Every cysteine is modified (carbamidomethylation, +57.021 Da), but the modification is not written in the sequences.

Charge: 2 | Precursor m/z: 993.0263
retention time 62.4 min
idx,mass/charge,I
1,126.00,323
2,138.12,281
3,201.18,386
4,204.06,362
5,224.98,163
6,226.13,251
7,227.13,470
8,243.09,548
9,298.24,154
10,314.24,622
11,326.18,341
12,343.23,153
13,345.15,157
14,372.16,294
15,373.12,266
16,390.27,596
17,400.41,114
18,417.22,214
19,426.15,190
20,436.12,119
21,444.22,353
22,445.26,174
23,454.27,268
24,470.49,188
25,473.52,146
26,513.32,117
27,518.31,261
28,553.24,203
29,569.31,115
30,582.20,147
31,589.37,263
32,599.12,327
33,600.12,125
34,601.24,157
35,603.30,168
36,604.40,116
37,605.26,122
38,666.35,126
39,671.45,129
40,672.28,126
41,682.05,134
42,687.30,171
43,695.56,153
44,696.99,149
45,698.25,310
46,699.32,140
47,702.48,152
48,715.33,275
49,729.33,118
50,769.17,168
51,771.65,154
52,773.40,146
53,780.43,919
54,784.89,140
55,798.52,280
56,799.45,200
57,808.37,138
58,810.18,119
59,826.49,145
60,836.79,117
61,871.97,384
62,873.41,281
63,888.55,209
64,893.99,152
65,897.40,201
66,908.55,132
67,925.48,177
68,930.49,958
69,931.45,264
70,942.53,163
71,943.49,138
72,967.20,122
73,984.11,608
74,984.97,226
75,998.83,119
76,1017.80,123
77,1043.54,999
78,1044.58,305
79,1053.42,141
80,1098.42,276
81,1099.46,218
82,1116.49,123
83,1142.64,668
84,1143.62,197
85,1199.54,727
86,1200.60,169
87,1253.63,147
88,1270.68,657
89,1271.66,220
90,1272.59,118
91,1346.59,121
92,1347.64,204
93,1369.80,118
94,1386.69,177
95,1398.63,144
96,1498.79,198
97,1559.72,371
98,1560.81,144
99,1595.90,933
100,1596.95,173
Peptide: no confident match

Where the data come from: The proteins were cleaved with trypsin. Instrument: Orbitrap Fusion (fragmentation by HCD). Expect fragment mass errors of up to 0.5 m/z.